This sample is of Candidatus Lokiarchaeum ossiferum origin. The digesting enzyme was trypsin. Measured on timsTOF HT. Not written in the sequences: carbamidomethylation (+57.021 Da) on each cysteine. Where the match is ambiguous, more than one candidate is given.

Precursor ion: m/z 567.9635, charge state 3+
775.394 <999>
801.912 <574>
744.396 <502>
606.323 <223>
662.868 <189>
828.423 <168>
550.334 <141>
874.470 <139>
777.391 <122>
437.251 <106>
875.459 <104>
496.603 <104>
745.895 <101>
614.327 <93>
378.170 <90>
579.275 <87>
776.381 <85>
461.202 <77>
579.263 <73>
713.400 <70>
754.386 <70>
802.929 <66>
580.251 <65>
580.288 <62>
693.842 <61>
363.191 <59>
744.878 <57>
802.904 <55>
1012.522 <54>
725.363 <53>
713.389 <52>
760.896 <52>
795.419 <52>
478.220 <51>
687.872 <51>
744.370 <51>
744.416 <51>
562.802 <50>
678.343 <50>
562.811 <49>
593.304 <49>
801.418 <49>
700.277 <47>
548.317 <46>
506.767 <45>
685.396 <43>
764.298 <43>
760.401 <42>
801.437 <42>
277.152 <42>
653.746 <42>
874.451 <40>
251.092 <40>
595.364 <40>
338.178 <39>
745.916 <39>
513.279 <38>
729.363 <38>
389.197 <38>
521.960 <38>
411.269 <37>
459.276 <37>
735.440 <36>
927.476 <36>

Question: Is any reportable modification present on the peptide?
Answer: The answer is no.

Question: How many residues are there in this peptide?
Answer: It has 15 residues.

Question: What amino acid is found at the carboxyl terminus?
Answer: The residue is arginine (R).

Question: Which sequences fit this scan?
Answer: VDYLSLHVPVTDSTR
Posterior probability: 99%
Could also be: none close

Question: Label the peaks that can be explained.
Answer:
y7	775.394
y14 2+	801.912
y13 2+	744.396
y11 2+	606.323
y12 2+	662.868
b7	828.423
y8	874.470
int(SLHV)	437.251
y13 3+	496.603
b3	378.170
y5	579.275
y4-NH3	461.202
y4	478.220
y6	678.343
y10 2+	562.811